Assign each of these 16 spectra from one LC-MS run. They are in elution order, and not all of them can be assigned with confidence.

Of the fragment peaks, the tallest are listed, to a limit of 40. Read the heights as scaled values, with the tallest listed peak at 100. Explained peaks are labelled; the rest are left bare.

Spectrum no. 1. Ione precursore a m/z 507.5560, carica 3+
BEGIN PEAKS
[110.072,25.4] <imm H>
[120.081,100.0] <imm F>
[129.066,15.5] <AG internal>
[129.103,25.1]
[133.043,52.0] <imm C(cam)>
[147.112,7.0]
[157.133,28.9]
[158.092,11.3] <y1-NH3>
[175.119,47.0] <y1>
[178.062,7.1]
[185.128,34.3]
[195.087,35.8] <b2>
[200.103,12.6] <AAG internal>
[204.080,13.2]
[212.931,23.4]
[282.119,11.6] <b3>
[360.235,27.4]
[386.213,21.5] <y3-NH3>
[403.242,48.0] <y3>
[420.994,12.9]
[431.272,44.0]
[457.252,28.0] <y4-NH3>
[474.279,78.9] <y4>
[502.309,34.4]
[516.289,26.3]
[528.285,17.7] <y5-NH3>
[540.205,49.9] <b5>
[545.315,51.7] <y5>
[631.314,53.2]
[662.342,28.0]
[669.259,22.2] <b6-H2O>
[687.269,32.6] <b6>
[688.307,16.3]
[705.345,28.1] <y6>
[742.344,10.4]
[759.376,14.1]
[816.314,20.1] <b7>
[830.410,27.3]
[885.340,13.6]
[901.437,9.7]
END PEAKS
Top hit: GHSEEFEC(cam)AAGK(carb)R
Confidence: 0.90
Bonds covered: 9 of 12
Species: Dreissena polymorpha

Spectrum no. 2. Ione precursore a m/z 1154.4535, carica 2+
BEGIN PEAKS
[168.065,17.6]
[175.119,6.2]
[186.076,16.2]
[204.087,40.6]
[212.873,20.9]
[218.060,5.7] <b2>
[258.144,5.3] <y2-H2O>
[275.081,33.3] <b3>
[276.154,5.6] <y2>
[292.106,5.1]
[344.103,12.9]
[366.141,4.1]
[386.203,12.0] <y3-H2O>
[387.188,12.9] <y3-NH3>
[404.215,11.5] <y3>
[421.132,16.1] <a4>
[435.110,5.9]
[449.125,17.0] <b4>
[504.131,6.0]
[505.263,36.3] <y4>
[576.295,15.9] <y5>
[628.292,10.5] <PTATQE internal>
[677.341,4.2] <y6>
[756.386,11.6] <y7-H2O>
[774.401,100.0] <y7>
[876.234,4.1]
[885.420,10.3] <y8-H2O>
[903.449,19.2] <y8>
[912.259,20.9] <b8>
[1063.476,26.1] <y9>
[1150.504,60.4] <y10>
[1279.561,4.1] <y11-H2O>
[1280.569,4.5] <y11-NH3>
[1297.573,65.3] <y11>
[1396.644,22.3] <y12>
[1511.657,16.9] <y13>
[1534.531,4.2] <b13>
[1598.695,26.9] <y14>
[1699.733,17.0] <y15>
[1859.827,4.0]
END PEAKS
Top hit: C(cam)GGC(pam)C(cam)TSDVFSC(cam)EPTATQEK
Confidence: 0.90
Bonds covered: 17 of 19
Species: Dreissena polymorpha

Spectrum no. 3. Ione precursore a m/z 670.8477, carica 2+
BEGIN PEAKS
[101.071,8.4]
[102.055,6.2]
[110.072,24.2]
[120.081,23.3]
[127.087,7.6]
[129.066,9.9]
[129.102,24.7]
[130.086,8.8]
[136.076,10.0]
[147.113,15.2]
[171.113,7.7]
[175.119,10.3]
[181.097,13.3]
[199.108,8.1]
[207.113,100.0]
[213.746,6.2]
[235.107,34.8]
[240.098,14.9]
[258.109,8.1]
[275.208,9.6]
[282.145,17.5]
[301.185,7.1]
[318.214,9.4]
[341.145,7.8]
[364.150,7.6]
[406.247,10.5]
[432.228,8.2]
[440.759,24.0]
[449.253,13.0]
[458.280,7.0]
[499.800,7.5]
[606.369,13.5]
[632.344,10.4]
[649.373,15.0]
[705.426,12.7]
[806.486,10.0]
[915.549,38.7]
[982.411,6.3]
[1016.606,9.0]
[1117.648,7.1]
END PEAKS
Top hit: no peptide assigned

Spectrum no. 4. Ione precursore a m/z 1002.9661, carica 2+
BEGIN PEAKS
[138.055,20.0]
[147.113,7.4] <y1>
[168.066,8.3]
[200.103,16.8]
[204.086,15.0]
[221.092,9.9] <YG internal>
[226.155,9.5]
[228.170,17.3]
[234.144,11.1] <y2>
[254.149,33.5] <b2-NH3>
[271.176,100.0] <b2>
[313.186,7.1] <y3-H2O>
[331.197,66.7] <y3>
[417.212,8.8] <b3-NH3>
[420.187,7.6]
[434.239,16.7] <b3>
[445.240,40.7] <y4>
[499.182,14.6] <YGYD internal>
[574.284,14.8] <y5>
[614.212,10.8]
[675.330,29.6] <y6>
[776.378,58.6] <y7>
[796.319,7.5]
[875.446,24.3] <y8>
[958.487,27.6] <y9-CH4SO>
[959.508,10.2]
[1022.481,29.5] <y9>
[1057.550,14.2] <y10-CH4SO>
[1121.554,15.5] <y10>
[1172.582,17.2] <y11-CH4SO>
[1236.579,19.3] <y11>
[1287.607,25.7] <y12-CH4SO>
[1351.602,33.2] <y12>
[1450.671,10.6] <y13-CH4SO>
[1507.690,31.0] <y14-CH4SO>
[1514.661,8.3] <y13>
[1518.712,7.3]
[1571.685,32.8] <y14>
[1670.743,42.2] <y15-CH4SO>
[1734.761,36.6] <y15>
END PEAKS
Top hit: VK(carb)YGYDDVM(ox)VTTENPSK
Confidence: 0.90
Bonds covered: 15 of 16
Species: Dreissena polymorpha

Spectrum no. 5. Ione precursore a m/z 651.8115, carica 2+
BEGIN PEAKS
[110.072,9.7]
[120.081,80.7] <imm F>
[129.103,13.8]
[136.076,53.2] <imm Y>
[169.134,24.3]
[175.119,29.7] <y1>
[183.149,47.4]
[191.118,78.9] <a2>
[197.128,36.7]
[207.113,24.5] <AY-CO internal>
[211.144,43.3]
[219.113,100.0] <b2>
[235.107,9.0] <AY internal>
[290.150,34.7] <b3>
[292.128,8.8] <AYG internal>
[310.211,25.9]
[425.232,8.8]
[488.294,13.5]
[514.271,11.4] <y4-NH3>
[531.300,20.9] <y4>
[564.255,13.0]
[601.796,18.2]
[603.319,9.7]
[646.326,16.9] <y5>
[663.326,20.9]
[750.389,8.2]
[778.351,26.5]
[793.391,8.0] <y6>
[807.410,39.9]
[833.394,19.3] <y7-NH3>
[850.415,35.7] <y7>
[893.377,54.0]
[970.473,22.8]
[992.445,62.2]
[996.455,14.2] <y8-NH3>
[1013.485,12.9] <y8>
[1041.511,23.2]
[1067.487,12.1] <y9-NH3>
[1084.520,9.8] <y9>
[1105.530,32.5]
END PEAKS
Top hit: AFAYGFDQGK(carb)R
Confidence: 0.90
Bonds covered: 7 of 10

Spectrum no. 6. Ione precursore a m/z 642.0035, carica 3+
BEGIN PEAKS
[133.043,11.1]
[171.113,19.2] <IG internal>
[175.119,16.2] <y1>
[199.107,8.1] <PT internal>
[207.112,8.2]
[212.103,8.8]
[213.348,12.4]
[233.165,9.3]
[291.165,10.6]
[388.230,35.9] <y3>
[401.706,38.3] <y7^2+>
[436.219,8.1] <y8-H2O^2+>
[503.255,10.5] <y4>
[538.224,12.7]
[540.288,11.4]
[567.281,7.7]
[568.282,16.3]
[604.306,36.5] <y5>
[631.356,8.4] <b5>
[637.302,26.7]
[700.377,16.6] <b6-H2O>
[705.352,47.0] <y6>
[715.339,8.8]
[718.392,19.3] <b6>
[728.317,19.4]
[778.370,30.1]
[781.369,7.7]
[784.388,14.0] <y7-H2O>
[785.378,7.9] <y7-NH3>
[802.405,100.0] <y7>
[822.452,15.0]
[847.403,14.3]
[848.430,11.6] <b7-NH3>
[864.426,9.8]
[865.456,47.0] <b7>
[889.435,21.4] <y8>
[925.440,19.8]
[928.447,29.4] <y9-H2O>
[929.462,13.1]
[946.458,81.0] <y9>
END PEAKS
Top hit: KMK(carb)SISFIGSPTTDNVR
Confidence: 0.45
Competing matches: K(carb)MKSISFIGSPTTDNVR 0.40; other 0.15
The doubt is over which residue is modified.
Species: Dreissena polymorpha

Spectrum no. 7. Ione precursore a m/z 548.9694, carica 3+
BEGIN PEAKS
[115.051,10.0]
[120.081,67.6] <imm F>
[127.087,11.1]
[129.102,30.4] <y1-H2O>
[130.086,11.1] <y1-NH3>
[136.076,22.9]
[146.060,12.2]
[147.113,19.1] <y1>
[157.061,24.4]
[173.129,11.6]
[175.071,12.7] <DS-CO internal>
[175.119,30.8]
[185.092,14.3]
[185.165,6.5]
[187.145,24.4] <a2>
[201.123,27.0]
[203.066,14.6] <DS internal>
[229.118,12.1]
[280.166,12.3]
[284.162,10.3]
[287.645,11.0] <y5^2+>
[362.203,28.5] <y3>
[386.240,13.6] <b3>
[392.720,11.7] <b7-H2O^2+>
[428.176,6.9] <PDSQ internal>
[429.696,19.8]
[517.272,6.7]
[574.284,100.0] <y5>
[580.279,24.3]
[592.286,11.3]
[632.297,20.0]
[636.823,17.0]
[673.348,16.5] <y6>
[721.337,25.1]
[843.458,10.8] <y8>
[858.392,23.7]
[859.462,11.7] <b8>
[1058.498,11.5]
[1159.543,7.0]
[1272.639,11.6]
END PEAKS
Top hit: TIK(carb)FPTAGLVPDSQK
Confidence: 0.70
Competing matches: (carb)-TIKFPTAGLVPDSQK 0.15
The doubt is over which residue is modified.
Species: Dreissena polymorpha

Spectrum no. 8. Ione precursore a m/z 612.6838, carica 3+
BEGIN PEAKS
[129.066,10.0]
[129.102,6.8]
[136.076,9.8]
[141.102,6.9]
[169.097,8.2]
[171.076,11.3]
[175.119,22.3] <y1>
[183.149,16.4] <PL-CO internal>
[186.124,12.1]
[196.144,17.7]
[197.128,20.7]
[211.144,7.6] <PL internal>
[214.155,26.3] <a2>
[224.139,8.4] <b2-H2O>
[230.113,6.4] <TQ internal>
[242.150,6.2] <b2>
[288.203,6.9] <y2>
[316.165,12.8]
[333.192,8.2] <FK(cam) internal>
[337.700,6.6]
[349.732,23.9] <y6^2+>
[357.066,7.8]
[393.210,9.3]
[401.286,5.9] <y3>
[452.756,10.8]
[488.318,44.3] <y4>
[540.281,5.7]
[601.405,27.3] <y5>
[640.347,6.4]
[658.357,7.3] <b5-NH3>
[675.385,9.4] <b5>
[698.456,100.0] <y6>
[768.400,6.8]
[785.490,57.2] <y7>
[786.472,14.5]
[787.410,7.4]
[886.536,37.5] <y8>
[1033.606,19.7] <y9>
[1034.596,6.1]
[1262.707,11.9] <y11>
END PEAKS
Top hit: QIFK(cam)TQFTSPLSLIR
Confidence: 0.75
Competing matches: other 0.25

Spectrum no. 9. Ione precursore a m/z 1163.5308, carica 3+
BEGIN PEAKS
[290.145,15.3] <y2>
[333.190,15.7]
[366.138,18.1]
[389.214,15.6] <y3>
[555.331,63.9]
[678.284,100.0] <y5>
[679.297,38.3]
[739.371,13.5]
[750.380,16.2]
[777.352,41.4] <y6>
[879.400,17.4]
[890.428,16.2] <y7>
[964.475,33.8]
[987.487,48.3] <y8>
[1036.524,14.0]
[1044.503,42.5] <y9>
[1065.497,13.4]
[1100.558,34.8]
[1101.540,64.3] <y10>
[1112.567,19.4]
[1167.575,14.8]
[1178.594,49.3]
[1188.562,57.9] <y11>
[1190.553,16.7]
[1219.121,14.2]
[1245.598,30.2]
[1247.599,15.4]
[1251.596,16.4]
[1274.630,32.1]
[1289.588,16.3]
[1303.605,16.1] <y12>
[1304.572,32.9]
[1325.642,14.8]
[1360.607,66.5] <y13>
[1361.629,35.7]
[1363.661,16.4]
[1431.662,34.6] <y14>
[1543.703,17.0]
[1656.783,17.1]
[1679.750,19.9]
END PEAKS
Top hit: TLTPNM(ox)VC(cam)AGYLEGGIDSC(cam)AGDSGGPLVC(cam)EVDR selected as M+2
Confidence: 0.80
Competing matches: TLTPN(deam)M(ox)VC(cam)AGYLEGGIDSC(cam)AGDSGGPLVC(cam)EVDR selected as M+1 0.05
Either deamidation, or the instrument picked a heavier isotope.
Species: Dreissena polymorpha

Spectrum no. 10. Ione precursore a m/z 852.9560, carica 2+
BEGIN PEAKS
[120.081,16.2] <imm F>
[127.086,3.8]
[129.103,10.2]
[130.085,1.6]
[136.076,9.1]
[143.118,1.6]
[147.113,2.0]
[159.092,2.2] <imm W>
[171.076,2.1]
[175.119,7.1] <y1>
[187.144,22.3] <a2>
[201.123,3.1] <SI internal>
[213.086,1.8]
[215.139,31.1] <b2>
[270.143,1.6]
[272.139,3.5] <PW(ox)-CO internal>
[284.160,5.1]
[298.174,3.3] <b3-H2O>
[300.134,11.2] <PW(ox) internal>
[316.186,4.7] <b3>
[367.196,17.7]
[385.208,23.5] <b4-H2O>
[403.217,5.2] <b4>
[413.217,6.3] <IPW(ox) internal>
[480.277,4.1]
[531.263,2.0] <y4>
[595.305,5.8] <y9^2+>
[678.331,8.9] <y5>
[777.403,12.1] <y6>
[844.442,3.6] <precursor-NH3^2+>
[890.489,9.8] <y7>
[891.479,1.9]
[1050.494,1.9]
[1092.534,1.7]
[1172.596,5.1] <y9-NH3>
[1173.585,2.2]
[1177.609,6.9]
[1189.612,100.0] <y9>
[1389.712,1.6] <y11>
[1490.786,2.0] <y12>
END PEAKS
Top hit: TITSIPW(ox)IVFNNQR
Confidence: 0.65
Competing matches: TITSIP(ox)WIVFNNQR 0.10; other 0.25
The doubt is over which residue is modified.

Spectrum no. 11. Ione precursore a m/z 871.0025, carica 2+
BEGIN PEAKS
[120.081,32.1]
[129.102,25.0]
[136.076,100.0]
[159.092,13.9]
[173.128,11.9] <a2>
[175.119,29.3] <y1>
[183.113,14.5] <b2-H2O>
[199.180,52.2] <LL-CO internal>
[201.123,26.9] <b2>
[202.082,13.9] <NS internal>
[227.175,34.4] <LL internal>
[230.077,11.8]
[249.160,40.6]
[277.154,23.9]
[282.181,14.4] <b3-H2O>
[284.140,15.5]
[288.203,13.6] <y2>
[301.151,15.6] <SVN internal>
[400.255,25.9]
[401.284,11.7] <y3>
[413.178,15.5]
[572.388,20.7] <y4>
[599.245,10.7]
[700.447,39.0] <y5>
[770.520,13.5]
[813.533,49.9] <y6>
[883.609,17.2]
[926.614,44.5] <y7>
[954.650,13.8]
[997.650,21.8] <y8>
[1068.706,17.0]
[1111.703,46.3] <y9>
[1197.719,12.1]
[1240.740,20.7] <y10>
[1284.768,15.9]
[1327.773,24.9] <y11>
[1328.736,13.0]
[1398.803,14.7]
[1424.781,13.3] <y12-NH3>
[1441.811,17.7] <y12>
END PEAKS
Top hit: ISVNSENALLQK(carb)LIR
Confidence: 0.90
Bonds covered: 13 of 14
Species: Dreissena polymorpha

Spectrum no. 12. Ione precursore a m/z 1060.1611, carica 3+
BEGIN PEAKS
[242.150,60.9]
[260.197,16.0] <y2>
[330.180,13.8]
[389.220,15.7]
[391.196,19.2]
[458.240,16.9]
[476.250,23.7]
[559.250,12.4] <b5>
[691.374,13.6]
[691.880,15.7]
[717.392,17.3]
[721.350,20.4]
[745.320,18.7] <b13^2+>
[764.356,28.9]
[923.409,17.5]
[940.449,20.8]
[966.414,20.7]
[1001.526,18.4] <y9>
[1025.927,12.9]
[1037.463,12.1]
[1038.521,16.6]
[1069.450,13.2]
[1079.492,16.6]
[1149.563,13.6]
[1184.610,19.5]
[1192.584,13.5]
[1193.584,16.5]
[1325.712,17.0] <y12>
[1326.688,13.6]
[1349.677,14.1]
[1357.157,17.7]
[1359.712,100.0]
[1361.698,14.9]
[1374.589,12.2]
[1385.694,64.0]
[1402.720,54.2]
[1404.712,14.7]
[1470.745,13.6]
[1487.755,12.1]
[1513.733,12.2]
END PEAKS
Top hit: ISGDWILSHQQADGC(cam)FPQVGTVFSSYLK, carrying a calcium ion in place of two protons (+37.947 Da) at an undetermined site
Confidence: 0.40
Competing matches: other 0.60

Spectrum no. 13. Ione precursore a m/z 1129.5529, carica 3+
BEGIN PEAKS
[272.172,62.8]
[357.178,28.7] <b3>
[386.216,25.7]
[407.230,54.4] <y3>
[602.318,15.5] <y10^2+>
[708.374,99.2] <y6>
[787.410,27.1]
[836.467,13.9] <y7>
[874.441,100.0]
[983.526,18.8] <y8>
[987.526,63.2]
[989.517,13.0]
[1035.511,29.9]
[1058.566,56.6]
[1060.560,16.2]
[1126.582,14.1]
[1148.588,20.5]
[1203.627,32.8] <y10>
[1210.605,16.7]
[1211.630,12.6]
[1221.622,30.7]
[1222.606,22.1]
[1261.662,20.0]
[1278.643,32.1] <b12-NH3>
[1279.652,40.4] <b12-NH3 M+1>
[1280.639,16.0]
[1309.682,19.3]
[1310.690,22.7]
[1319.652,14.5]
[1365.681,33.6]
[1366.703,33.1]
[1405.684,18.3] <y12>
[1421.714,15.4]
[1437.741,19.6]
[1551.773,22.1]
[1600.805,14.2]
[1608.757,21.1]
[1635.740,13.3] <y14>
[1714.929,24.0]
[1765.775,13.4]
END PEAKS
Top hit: (ac)-KEGPGLSM(ox)NPLLLTLEDDSDGYFKPGFPYK
Confidence: 0.30
Competing matches: K(ac)EGPGLSM(ox)NPLLLTLEDDSDGYFKPGFPYK 0.05; other 0.65
The doubt is over which residue is modified.

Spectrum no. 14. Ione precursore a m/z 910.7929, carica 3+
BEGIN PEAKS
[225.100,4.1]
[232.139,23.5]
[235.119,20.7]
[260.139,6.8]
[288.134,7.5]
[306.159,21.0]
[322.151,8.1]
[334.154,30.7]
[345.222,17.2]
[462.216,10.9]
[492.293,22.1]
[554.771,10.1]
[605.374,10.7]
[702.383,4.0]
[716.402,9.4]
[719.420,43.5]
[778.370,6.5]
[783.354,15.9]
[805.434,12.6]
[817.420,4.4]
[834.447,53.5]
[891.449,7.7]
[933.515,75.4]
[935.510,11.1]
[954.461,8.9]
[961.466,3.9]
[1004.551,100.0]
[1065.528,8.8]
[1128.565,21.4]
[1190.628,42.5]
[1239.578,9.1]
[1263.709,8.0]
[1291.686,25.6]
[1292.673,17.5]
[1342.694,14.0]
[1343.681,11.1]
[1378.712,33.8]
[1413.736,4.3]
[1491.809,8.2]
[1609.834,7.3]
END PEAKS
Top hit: no reliable match

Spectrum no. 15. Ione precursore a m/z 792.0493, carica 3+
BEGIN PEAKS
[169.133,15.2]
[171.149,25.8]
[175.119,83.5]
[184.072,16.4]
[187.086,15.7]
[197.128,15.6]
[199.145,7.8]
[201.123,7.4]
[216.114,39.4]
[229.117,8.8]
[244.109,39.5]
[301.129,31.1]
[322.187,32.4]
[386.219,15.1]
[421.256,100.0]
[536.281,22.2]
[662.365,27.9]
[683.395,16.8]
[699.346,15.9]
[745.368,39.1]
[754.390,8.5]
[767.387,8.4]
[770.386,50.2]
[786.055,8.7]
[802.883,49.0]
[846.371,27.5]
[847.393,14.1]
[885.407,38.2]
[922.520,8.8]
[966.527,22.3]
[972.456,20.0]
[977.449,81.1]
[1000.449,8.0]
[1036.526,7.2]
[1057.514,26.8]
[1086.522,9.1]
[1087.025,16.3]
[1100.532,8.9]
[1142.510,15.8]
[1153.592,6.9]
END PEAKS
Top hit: unknown

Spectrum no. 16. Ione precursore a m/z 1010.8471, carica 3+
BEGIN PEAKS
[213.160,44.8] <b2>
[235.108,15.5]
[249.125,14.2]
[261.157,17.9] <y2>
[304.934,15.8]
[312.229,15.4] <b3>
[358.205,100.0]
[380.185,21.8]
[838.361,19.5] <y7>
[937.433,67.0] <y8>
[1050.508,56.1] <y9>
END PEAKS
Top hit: LVVYFVN(deam)AGGEIVADGLNFIVDDAFENK selected as M+1
Confidence: 0.25
Competing matches: LVVYFVNAGGEIVADGLNFIVDDAFENK selected as M+2 0.20; LVVYFVNAGGEIVADGLN(deam)FIVDDAFENK selected as M+1 0.15; other 0.40
Either deamidation, or the instrument picked a heavier isotope.

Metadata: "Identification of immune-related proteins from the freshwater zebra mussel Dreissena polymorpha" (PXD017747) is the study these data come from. The sample was obtained from Dreissena polymorpha. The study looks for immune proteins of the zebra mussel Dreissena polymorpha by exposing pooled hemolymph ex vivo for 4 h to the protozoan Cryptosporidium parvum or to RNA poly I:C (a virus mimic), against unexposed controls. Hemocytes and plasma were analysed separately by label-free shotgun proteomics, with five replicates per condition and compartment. The proteins had been digested by trypsin. Acquisition was done on Q Exactive HF.